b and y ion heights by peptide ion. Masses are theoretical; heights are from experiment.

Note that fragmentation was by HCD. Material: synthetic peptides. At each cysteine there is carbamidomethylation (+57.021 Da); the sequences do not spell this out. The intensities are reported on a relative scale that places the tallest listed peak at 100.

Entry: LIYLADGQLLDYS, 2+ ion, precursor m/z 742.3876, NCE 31
106.050/10 (y1+)
227.175/92 (b2+)
269.113/100 (y2+)
384.140/11 (y3+)
390.239/93 (b3+)
497.224/7 (y4+)
503.323/34 (b4+)
574.360/29 (b5+)
610.308/4 (y5+)
689.387/23 (b6+)
746.408/10 (b7+)
874.467/90 (b8+)
987.551/53 (b9+)
1100.635/7 (b10+)
1215.662/14 (b11+)

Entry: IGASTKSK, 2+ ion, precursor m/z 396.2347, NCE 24
147.113/4 (y1+)
171.113/21 (b2+)
234.145/1 (y2+)
242.150/5 (b3+)
311.182/9 (y6++)
339.693/17 (y7++)
463.287/4 (y4+)
550.320/16 (y5+)
621.357/30 (y6+)
678.378/100 (y7+)

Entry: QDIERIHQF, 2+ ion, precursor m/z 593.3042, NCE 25
166.086/4 (y1+)
244.093/14 (b2+)
294.145/33 (y2+)
357.177/5 (b3+)
431.204/19 (y3+)
446.735/20 (b7++)
471.761/24 (y7++)
510.765/100 (b8++)
642.321/7 (b5+)
700.389/8 (y5+)
755.405/17 (b6+)
829.432/12 (y6+)
892.464/73 (b7+)
942.516/18 (y7+)
1057.542/10 (y8+)

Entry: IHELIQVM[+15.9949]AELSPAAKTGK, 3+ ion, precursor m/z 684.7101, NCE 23
147.113/32 (y1+)
251.150/87 (b2+)
305.182/10 (y3+)
336.706/35 (y7++)
380.193/22 (b3+)
417.248/19 (b7++)
490.765/41 (b8++)
526.284/16 (b9++)
536.803/14 (y11++)
590.805/30 (b10++)
610.321/18 (y12++)
647.347/93 (b11++)
659.855/17 (y13++)
672.404/76 (y7+)
690.863/19 (b12++)
759.436/51 (y8+)
833.488/34 (b7+)
836.969/28 (y16++)
872.520/29 (y9+)
901.490/100 (y17++)
980.523/39 (b8+)
1072.600/21 (y11+)

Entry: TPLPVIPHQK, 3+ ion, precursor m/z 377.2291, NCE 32
147.113/25 (y1+)
199.108/16 (b2+)
255.145/17 (y4++)
275.171/20 (y2+)
312.192/16 (b3+)
409.245/19 (b4+)
409.748/29 (y7++)
412.230/41 (y3+)
508.313/24 (b5+)
509.283/100 (y4+)
622.367/25 (y5+)
721.436/10 (y6+)
818.488/10 (y7+)

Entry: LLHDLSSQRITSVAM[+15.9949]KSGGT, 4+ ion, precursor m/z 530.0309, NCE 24
120.066/10 (y1+)
177.087/1 (y2+)
227.175/3 (b2+)
298.639/6 (y6++)
321.140/2 (y4+)
334.158/51 (y7++)
340.192/1 (b6++)
364.234/6 (b3+)
383.692/5 (y8++)
388.556/1 (b10+++)
422.238/3 (b11+++)
449.235/19 (y5+)
451.249/4 (b12+++)
479.261/4 (b4+)
507.951/3 (b14+++)
525.788/56 (b9++)
534.274/2 (y11++)
556.963/2 (b15+++)
582.330/9 (b10++)
585.297/2 (y17+++)
592.345/4 (b5+)
596.271/53 (y6+)
628.672/2 (b17+++)
630.983/6 (y18+++)
632.854/18 (b11++)
647.679/2 (b18+++)
666.686/6 (b19+++)
668.677/2 (y19+++)
676.370/100 (b12++)
679.377/3 (b6+)
719.870/5 (y14++)
725.904/33 (b13++)
761.423/16 (b14++)
763.386/1 (y15++)
766.376/2 (y8+)
834.941/5 (b15++)
853.408/1 (y9+)
1351.700/1 (y13+)

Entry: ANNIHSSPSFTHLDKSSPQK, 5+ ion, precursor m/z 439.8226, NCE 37
147.113/43 (y1+)
186.087/27 (b2+)
186.616/10 (y3++)
230.132/4 (y4++)
275.171/16 (y2+)
347.189/19 (y9+++)
372.224/100 (y3+)
451.751/9 (y8++)
459.256/30 (y4+)
520.280/45 (y9++)
546.288/29 (y5+)
570.804/21 (y10++)
644.338/13 (y11++)
674.383/21 (y6+)
687.854/18 (y12++)
736.381/12 (y13++)
789.410/39 (y7+)
902.494/39 (y8+)
1039.553/12 (y9+)
1140.601/5 (y10+)

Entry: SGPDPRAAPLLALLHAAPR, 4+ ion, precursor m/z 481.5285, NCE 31
145.061/8 (b2+)
175.119/1 (y1+)
242.114/2 (b3+)
272.172/3 (y2+)
276.156/16 (y5++)
332.698/5 (y6++)
343.209/5 (y3+)
357.140/7 (b4+)
376.688/1 (b8++)
389.240/3 (y7++)
391.249/6 (y11+++)
414.246/18 (y4+)
424.759/8 (y8++)
425.214/2 (b9++)
481.301/14 (y9++)
490.640/1 (y14+++)
522.991/100 (y15+++)
537.843/4 (y10++)
551.305/23 (y5+)
551.314/23 (b17+++)
561.334/3 (y16+++)
586.369/5 (y11++)
593.684/9 (y17+++)
612.692/8 (y18+++)
664.389/9 (y6+)
752.369/3 (b8+)
777.473/3 (y7+)
848.510/4 (y8+)
961.594/1 (y9+)

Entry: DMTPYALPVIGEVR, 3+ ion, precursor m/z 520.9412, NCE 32
175.119/6 (y1+)
247.075/1 (b2+)
274.187/23 (y2+)
287.171/7 (y5++)
348.122/1 (b3+)
385.232/21 (y7++)
403.230/6 (y3+)
441.774/1 (y8++)
460.251/82 (y4+)
573.336/100 (y5+)
608.238/1 (b5+)
672.404/23 (y6+)
679.276/1 (b6+)
769.457/26 (y7+)
792.360/1 (b7+)
882.541/1 (y8+)
988.481/1 (b9+)

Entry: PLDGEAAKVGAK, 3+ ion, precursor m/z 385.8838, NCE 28
147.113/23 (y1+)
187.624/1 (y4++)
211.144/19 (b2+)
218.150/6 (y2+)
251.671/7 (y5++)
275.171/26 (y3+)
287.190/7 (y6++)
322.708/23 (y7++)
326.171/19 (b3+)
374.240/48 (y4+)
383.193/11 (b4+)
387.229/5 (y8++)
391.706/1 (b8++)
415.740/47 (y9++)
469.751/2 (b10++)
473.254/100 (y10++)
502.335/28 (y5+)
505.269/2 (b11++)
512.235/22 (b5+)
529.796/65 (y11++)
573.372/35 (y6+)
583.272/15 (b6+)
644.409/42 (y7+)
654.309/9 (b7+)
773.452/6 (y8+)
782.404/3 (b8+)
830.473/22 (y9+)
945.500/13 (y10+)

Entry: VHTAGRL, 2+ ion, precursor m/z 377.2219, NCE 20
132.102/6 (y1+)
237.135/74 (b2+)
311.675/10 (b6++)
327.688/77 (y6++)
338.182/7 (b3+)
416.262/15 (y4+)
517.309/100 (y5+)
654.368/5 (y6+)